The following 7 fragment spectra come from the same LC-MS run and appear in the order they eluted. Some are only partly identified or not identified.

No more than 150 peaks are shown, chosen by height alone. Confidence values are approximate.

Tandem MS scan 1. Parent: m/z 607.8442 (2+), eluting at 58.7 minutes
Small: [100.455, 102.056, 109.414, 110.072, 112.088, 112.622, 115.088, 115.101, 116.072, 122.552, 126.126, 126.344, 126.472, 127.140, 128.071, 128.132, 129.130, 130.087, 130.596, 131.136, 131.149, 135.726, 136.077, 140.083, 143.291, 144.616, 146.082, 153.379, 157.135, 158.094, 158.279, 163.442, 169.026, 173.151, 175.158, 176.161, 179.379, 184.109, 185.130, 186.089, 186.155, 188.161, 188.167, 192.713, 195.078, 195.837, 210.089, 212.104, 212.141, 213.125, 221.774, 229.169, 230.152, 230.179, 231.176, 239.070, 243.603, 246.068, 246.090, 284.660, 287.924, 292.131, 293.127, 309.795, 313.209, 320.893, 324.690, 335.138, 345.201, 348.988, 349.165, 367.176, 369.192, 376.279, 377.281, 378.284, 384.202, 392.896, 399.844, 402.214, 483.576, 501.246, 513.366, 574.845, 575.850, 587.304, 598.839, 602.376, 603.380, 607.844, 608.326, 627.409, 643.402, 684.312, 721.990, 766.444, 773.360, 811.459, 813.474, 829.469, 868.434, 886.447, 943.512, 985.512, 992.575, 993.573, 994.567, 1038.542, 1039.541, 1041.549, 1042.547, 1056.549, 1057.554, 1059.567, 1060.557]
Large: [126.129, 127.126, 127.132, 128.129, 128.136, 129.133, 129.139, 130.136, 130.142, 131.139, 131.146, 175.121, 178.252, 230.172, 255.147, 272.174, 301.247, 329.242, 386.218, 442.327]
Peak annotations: none made
Candidates: no reliable match
Precursor neutral mass: 1213.674 Da

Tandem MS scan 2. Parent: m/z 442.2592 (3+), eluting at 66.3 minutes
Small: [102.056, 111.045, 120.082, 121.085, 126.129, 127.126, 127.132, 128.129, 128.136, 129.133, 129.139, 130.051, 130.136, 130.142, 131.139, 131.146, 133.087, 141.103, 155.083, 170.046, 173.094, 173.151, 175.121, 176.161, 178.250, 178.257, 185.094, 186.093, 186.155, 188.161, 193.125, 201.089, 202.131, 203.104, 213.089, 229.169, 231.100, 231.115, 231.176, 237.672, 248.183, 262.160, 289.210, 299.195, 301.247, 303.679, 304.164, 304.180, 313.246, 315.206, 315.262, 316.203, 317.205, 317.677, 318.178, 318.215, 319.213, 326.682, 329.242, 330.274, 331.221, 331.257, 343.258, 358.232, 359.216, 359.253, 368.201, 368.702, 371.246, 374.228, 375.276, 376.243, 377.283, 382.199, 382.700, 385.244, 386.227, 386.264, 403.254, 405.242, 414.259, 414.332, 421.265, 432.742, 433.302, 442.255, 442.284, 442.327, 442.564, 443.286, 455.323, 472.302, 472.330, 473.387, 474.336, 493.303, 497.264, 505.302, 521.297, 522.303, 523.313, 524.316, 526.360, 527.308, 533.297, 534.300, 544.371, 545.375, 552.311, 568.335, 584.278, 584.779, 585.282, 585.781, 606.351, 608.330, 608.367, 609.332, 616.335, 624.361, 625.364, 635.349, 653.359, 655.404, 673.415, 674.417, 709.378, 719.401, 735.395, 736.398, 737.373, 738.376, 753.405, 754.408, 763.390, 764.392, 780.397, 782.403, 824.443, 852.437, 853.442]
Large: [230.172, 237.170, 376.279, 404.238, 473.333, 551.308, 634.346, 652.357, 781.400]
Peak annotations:
- 102.06: Imm-E
- 120.08: Imm-F
- 121.09: Imm-F isotope
- 126.13: tag reporter
- 127.13: tag reporter
- 127.13: tag reporter
- 128.13: tag reporter
- 128.14: tag reporter
- 129.13: tag reporter
- 129.14: tag reporter
- 130.14: tag reporter
- 130.14: tag reporter
- 131.14: tag reporter
- 131.15: tag reporter
- 173.09: int. EA-CO
- 201.09: int. EA
- 203.10: int. TE-CO
- 213.09: int. TE-H2O
- 230.17: intact tag
- 231.10: int. TE
- 231.18: intact tag isotope
- 237.17: y2^2
- 237.67: y2^2 isotope
- 289.21: a1
- 317.21: b1
- 359.25: y1-NH3
- 376.24: a2
- 376.28: y1
- 377.28: y1 isotope
- 386.23: b2-H2O
- 404.24: b2
- 405.24: b2 isotope
- 455.32: y2-H2O
- 473.33: y2
- 474.34: y2 isotope
- 523.31: a3
- 524.32: a3 isotope
- 526.36: y3-H2O
- 533.30: b3-H2O
- 534.30: b3-H2O isotope
- 544.37: y3
- 545.38: y3 isotope
- 551.31: b3
- 552.31: b3 isotope
- 624.36: a4
- 625.36: a4 isotope
- 634.35: b4-H2O
- 635.35: b4-H2O isotope
- 652.36: b4
- 653.36: b4 isotope
- 655.40: y4-H2O
- 673.42: y4
- 674.42: y4 isotope
- 753.41: a5
- 754.41: a5 isotope
- 763.39: b5-H2O
- 764.39: b5-H2O isotope
- 781.40: b5
- 782.40: b5 isotope
- 824.44: a6
- 852.44: b6
- 853.44: b6 isotope
Candidates:
- (+229.16)-SSFTEAPK(+229.16) (prob. 0.99)
Modifications: a TMT 6/10/11-plex tag on the N-terminus and a TMT 6/10/11-plex tag on K8 | Monoisotopic mass: 1323.7440 Da | Intensity explained: 85% | Cleavages seen: 7 of 7 | Protein: Pyridoxamine 5'-phosphate oxidase-related FMN-binding (Dhaf_2119, B8FS17) | Residues: 120-127 | Precursor neutral mass: 1323.756 Da

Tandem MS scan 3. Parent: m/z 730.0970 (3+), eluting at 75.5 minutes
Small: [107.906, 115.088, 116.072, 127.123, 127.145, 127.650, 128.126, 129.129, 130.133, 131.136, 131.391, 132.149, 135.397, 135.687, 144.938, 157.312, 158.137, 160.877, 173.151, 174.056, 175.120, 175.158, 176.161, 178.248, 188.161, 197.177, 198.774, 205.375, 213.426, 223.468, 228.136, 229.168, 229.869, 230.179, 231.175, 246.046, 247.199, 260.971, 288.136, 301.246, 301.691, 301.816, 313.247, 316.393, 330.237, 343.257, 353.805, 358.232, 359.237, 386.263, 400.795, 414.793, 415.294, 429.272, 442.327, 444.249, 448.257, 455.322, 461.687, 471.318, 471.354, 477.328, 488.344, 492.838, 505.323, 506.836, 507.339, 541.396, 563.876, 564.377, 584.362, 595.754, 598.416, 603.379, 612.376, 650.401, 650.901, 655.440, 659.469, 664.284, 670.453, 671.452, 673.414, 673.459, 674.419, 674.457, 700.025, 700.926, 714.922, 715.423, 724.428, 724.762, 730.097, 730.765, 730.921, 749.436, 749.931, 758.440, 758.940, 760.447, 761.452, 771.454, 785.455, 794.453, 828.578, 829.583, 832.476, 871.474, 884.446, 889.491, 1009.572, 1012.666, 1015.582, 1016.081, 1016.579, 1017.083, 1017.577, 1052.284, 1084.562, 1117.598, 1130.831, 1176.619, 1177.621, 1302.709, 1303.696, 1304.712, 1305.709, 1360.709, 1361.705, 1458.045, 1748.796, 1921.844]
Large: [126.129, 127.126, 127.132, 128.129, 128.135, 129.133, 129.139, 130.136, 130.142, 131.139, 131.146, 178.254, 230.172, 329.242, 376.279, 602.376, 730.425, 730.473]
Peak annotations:
- 126.13: tag reporter
- 127.12: tag reporter
- 127.13: tag reporter
- 127.13: tag reporter
- 128.13: tag reporter
- 128.13: tag reporter
- 128.14: tag reporter
- 129.13: tag reporter
- 129.13: tag reporter
- 129.14: tag reporter
- 130.13: tag reporter
- 130.14: tag reporter
- 130.14: tag reporter
- 131.14: tag reporter
- 131.14: tag reporter
- 131.15: tag reporter
- 132.15: tag reporter isotope
- 230.17: intact tag
- 231.18: intact tag isotope
- 301.69: y3^2
- 330.24: a1
- 358.23: b1
- 359.24: b1 isotope
- 376.28: y1
- 414.79: b3^2
- 415.29: b3^2 isotope
- 471.32: b2
- 505.32: y2
- 506.84: b5^2
- 507.34: b5^2 isotope
- 584.36: y3-H2O
- 602.38: y3
- 603.38: y3 isotope
- 650.40: b7^2
- 650.90: b7^2 isotope
- 655.44: int. LK(+229.16)PS
- 673.41: y4
- 674.42: y4 isotope
- 714.92: b8^2
- 715.42: b8^2 isotope
- 724.43: precursor-NH3^3
- 724.76: precursor-NH3^3 isotope
- 730.10: precursor^3
- 749.44: b9-H2O^2
- 749.93: b9-NH3^2
- 758.44: b9^2
- 758.94: b9^2 isotope
- 760.45: y5
- 761.45: y5 isotope
- 828.58: b3
- 829.58: b3 isotope
- 871.47: y6-H2O
- 889.49: y6
- 1012.67: b5
- 1176.62: y8
- 1177.62: y8 isotope
- 1360.71: y10
- 1361.71: y10 isotope
Candidates:
- (+229.16)-QLK(+229.16)PSPW(+3.99)ESAPEK(+229.16) (prob. 0.90)
Modifications: a TMT 6/10/11-plex tag on the N-terminus, a TMT 6/10/11-plex tag on K3, oxidation to kynurenine on W7 and a TMT 6/10/11-plex tag on K13 | Monoisotopic mass: 2187.2508 Da | Intensity explained: 61% | Cleavages seen: 10 of 12 | Protein: 4-hydroxy-3-methylbut-2-enyl diphosphate reductase (ispH, B8G2Q3) | Residues: 540-552 | Precursor neutral mass: 2187.269 Da

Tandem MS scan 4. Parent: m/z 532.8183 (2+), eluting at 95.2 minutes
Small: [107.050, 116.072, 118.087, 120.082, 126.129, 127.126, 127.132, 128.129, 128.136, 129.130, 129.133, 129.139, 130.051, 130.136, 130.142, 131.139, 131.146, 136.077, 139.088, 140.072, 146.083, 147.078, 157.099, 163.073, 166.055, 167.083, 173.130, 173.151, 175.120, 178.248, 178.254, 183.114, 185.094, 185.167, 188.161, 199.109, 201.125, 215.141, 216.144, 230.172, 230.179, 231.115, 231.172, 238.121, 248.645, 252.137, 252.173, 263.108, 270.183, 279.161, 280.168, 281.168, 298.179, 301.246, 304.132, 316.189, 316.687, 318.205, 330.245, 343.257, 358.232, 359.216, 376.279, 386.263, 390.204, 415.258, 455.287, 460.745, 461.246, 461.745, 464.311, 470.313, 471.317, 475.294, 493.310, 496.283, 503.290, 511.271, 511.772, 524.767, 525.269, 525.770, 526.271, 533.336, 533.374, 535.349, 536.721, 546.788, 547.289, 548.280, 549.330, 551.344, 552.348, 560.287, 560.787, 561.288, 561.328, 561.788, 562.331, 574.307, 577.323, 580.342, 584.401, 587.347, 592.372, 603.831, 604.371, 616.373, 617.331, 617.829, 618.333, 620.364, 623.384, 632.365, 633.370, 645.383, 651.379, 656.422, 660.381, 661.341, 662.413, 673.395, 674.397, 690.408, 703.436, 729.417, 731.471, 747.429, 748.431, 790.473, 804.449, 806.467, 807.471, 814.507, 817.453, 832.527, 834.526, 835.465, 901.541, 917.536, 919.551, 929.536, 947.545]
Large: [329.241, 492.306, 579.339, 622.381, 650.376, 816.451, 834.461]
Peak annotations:
- 118.09: y1
- 126.13: tag reporter
- 127.13: tag reporter
- 127.13: tag reporter
- 128.13: tag reporter
- 128.14: tag reporter
- 129.13: tag reporter
- 129.13: tag reporter
- 129.14: tag reporter
- 130.14: tag reporter
- 130.14: tag reporter
- 131.14: tag reporter
- 131.15: tag reporter
- 136.08: Imm-Y
- 157.10: int. PS-CO
- 167.08: int. PS-H2O
- 173.13: int. SL-CO
- 183.11: int. SL-H2O
- 185.09: int. PS
- 201.13: int. SL
- 230.17: intact tag
- 231.17: y2
- 280.17: int. PSL-H2O
- 281.17: int. PSL-H2O isotope
- 298.18: int. PSL
- 301.25: a1
- 318.21: y3
- 329.24: b1
- 330.25: b1 isotope
- 415.26: y4
- 464.31: a2
- 492.31: b2
- 493.31: b2 isotope
- 551.34: a3
- 552.35: a3 isotope
- 561.33: b3-H2O
- 562.33: b3-H2O isotope
- 579.34: b3
- 580.34: b3 isotope
- 622.38: a4
- 623.38: a4 isotope
- 632.37: b4-H2O
- 633.37: b4-H2O isotope
- 650.38: b4
- 651.38: b4 isotope
- 729.42: b5-H2O
- 747.43: b5
- 748.43: b5 isotope
- 806.47: a6
- 807.47: a6 isotope
- 816.45: b6-H2O
- 817.45: b6-H2O isotope
- 834.46: b6
- 835.47: b6 isotope
- 919.55: a7
- 929.54: b7-H2O
- 947.55: b7
Candidates:
- (+229.16)-VYSAPSLV (prob. 0.99)
Modifications: a TMT 6/10/11-plex tag on the N-terminus | Monoisotopic mass: 1063.6117 Da | Intensity explained: 81% | Cleavages seen: 7 of 7 | Protein: Ferritin (Dhaf_2260, B8FST0) | Residues: 162-169 | Precursor neutral mass: 1063.622 Da

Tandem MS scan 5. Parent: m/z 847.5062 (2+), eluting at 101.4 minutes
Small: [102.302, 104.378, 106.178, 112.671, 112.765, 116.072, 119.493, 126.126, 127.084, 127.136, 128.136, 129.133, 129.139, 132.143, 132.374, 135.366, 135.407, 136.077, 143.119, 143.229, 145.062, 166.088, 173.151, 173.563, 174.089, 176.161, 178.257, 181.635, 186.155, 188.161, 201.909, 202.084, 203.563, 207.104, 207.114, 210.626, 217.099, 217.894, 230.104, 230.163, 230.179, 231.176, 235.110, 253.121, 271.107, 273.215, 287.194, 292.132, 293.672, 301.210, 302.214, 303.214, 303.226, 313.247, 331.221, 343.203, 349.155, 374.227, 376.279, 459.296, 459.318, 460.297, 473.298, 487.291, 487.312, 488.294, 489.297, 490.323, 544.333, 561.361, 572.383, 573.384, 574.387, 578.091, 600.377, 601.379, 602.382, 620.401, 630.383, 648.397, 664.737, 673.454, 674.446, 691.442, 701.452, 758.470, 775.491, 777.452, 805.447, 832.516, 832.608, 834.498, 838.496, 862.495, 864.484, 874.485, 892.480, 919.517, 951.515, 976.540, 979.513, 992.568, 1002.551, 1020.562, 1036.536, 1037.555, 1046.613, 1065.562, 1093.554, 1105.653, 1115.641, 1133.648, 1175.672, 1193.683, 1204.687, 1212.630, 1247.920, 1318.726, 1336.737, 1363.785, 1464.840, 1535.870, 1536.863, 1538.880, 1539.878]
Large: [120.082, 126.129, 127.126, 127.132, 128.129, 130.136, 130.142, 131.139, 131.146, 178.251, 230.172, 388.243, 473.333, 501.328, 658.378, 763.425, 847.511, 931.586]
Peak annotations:
- 120.08: Imm-F
- 126.13: tag reporter
- 126.13: tag reporter
- 127.13: tag reporter
- 127.13: tag reporter
- 127.14: tag reporter
- 128.13: tag reporter
- 128.14: tag reporter
- 129.13: tag reporter
- 129.14: tag reporter
- 130.14: tag reporter
- 130.14: tag reporter
- 131.14: tag reporter
- 131.15: tag reporter
- 132.14: tag reporter isotope
- 230.17: intact tag
- 231.18: intact tag isotope
- 303.23: a1
- 331.22: b1
- 343.20: int. GTLA
- 376.28: y1
- 388.24: b2
- 473.30: y2-NH3
- 473.33: a3
- 490.32: y2
- 501.33: b3
- 544.33: y3-NH3
- 561.36: y3
- 620.40: a4
- 630.38: b4-H2O
- 648.40: b4
- 674.45: y4
- 758.47: y5-NH3
- 763.43: b5
- 775.49: y5
- 832.52: y6
- 834.50: a6
- 838.50: precursor-H2O^2
- 862.50: b6
- 919.52: b7
- 931.59: y7
- 992.57: a8
- 1002.55: b8-H2O
- 1020.56: b8
- 1046.61: y8
- 1105.65: a9
- 1115.64: b9-H2O
- 1133.65: b9
- 1175.67: y9-H2O
- 1193.68: y9
- 1204.69: b10
- 1318.73: b11
- 1363.79: y11
Candidates:
- (+229.16)-TGIFDVGTLANK(+229.16) (prob. 0.99)
Modifications: a TMT 6/10/11-plex tag on the N-terminus and a TMT 6/10/11-plex tag on K12 | Monoisotopic mass: 1692.9816 Da | Intensity explained: 65% | Cleavages seen: 11 of 11 | Protein: Aldehyde oxidase and xanthine dehydrogenase molybdopterin binding (Dhaf_3146, B8G1B6) | Residues: 791-802 | Precursor neutral mass: 1692.998 Da

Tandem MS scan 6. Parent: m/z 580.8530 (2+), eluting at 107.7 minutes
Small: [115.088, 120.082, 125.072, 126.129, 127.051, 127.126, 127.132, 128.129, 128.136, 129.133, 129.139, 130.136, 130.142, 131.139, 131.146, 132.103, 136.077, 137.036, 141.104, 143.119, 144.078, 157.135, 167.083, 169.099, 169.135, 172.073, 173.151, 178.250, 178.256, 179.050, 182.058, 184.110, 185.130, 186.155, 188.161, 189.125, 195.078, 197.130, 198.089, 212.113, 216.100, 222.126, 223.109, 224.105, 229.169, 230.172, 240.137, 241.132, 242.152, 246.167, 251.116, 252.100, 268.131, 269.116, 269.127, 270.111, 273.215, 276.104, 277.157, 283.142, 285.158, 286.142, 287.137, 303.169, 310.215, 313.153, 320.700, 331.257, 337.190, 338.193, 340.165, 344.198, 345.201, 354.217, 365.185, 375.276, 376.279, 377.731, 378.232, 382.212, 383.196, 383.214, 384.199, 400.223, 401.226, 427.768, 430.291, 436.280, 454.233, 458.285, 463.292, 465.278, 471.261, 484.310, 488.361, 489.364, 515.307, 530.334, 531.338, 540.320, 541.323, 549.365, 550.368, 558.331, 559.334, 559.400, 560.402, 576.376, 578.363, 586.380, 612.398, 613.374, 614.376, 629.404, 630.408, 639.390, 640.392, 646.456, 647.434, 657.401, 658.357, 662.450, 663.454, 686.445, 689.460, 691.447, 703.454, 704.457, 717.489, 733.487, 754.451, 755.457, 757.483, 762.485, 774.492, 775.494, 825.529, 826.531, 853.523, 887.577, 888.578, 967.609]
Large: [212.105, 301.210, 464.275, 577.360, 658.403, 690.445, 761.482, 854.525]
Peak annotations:
- 126.13: tag reporter
- 127.13: tag reporter
- 127.13: tag reporter
- 128.13: tag reporter
- 128.14: tag reporter
- 129.13: tag reporter
- 129.14: tag reporter
- 130.14: tag reporter
- 130.14: tag reporter
- 131.14: tag reporter
- 131.15: tag reporter
- 132.10: y1
- 136.08: Imm-Y
- 141.10: int. AP-CO
- 144.08: int. NG-CO
- 157.14: int. LA-CO
- 169.10: int. AP
- 172.07: int. NG
- 184.11: int. PN-CO
- 185.13: int. LA
- 189.13: y2
- 212.11: int. PN
- 230.17: intact tag
- 269.13: int. PNG
- 273.22: a1
- 277.16: int. YI
- 283.14: int. APN
- 285.16: y3-H2O
- 286.14: y3-NH3
- 301.21: b1
- 303.17: y3
- 340.17: int. APNG
- 382.21: y4-H2O
- 383.20: y4-NH3
- 383.21: y4-H2O isotope
- 384.20: y4-NH3 isotope
- 400.22: y4
- 401.23: y4 isotope
- 436.28: a2
- 454.23: y5-NH3
- 464.28: b2
- 465.28: b2 isotope
- 471.26: y5
- 549.37: a3
- 550.37: a3 isotope
- 577.36: b3
- 578.36: b3 isotope
- 662.45: a4
- 663.45: a4 isotope
- 690.45: b4
- 691.45: b4 isotope
- 733.49: a5
- 761.48: b5
- 762.49: b5 isotope
Candidates:
- (+229.16)-AYILAPNGL (prob. 0.99)
Modifications: a TMT 6/10/11-plex tag on the N-terminus | Monoisotopic mass: 1159.6804 Da | Intensity explained: 60% | Cleavages seen: 8 of 8 | Protein: Large ribosomal subunit protein uL2 (rplB, B8G1W9) | Residues: 102-110 | Precursor neutral mass: 1159.691 Da

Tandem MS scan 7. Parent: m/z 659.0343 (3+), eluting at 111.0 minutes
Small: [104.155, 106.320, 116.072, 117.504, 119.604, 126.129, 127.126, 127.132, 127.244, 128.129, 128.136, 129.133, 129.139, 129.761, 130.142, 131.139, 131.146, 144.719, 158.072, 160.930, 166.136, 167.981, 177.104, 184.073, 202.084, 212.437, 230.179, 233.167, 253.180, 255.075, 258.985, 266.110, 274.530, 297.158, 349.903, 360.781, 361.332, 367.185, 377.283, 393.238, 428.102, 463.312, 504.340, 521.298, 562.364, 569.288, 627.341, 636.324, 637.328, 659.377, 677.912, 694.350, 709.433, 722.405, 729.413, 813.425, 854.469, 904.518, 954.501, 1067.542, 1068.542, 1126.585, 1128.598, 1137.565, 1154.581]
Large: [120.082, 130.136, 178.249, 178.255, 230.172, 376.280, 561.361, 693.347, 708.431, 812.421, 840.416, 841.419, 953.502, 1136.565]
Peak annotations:
- 120.08: Imm-F
- 126.13: tag reporter
- 127.13: tag reporter
- 127.13: tag reporter
- 128.13: tag reporter
- 128.14: tag reporter
- 129.13: tag reporter
- 129.14: tag reporter
- 130.14: tag reporter
- 130.14: tag reporter
- 131.14: tag reporter
- 131.15: tag reporter
- 184.07: int. NS-H2O
- 202.08: int. NS
- 230.17: intact tag
- 376.28: y1
- 377.28: y1 isotope
- 393.24: b1
- 504.34: y2
- 521.30: b2
- 561.36: y3
- 562.36: y3 isotope
- 636.32: b3
- 637.33: b3 isotope
- 693.35: b4
- 694.35: b4 isotope
- 708.43: y4
- 709.43: y4 isotope
- 812.42: a5
- 813.43: a5 isotope
- 840.42: b5
- 841.42: b5 isotope
- 953.50: b6
- 954.50: b6 isotope
- 1067.54: b7
- 1068.54: b7 isotope
- 1126.59: a8
- 1136.57: b8-H2O
- 1137.57: b8-H2O isotope
- 1154.58: b8
Candidates:
- (+229.16)-YQN(+0.98)GFINSIFGQK(+229.16) (prob. 0.98)
Modifications: a TMT 6/10/11-plex tag on the N-terminus, deamidation on N3 and a TMT 6/10/11-plex tag on K13 | Monoisotopic mass: 1974.0617 Da | Intensity explained: 77% | Cleavages seen: 12 of 12 | Protein: Uncharacterized protein (Dhaf_0992, B8FYG5) | Residues: 308-320 | Precursor neutral mass: 1974.081 Da

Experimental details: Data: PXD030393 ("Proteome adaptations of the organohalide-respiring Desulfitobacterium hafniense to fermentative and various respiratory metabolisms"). Species sampled: Desulfitobacterium hafniense DCB-2. The sample: strain: DCB-2; material: cells; extract: OFF-Gel peptide fraction; fraction: 06. Digestion enzyme: trypsin. Setup: Orbitrap Fusion Lumos, HCD.